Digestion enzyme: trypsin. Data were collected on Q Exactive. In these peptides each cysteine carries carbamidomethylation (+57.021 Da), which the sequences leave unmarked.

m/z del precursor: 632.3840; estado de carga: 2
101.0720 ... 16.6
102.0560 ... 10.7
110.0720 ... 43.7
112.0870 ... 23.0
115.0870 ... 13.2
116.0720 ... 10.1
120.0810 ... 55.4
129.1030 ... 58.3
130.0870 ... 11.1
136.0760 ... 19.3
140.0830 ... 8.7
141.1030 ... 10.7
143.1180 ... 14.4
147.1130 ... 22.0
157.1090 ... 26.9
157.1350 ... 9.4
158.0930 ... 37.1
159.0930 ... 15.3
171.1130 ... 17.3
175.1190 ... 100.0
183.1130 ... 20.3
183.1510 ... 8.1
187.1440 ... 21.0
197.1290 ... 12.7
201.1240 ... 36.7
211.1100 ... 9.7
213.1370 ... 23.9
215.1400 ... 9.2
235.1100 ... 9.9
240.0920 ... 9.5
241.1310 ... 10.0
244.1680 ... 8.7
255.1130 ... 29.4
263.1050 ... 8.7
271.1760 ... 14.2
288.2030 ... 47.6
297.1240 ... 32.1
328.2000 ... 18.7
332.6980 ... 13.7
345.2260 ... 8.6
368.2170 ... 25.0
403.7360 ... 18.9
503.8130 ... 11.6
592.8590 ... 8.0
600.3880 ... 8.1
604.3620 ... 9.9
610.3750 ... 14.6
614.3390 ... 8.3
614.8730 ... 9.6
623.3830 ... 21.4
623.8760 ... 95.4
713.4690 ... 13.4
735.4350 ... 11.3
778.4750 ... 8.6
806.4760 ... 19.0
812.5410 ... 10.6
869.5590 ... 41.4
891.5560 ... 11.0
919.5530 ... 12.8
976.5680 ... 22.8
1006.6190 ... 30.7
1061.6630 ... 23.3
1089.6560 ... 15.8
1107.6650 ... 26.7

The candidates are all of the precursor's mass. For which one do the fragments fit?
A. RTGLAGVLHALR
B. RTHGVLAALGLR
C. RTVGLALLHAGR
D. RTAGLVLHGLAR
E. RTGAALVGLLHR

B: RTHGVLAALGLR. Tally of matched b and y ions: 8 for A, 18 for B, 5 for C, 5 for D and 5 for E.

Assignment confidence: 99%
Peaks accounted for: 110.0720: imm. H, 112.0870: imm. R-NH3, 143.1180: int LG-CO, 157.1090: y1-H2O, 158.0930: y1-NH3, 171.1130: int LG, 175.1190: y1, 241.1310: b2-NH3, 271.1760: y2-NH3, 288.2030: y2, 328.2000: y3-NH3, 332.6980: b6++, 345.2260: y3, 368.2170: b7++, 403.7360: b8++, 503.8130: y10++, 600.3880: y6, 623.3830: parent-H2O++, 623.8760: parent-NH3++, 713.4690: y7, 735.4350: b7, 778.4750: a8, 806.4760: b8, 812.5410: y8, 869.5590: y9, 891.5560: a9, 919.5530: b9, 976.5680: b10, 1006.6190: y10, 1061.6630: a11, 1089.6560: b11, 1107.6650: y11